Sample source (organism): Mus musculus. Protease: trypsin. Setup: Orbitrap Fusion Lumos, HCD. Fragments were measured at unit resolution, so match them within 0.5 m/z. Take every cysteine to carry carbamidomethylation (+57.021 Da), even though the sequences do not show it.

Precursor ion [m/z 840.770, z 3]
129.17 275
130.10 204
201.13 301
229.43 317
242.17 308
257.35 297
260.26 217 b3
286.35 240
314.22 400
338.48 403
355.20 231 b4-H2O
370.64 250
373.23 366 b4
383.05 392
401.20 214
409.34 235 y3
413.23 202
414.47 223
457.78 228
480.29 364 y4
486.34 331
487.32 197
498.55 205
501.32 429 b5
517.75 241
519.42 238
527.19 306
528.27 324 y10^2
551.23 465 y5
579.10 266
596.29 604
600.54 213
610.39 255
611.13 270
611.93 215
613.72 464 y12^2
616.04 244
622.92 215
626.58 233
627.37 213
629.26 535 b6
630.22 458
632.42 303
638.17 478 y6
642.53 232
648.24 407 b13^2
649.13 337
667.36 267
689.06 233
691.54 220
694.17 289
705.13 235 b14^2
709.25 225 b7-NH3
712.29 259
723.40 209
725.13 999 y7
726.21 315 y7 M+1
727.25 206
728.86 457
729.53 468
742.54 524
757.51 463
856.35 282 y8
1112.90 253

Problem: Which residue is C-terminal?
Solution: It is arginine (R).

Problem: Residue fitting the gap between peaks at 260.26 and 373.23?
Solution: Peak-to-peak difference 112.97; matches leucine or isoleucine (L/I), residue mass 113.08.

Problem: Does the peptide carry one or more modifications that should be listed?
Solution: None.

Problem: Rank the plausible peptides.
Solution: SATLQQPLGSIQALGQAMSSAAAYR
Estimated confidence: firm, 99%

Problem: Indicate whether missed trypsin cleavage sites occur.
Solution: Zero.

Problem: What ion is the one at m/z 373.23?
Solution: What appears at m/z 373.23 is b4, namely the first 4 residues (SATL), charge 1+.

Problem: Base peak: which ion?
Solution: The ion at m/z 725.13 is y7, corresponding to the last 7 residues (SSAAAYR), charge 1+.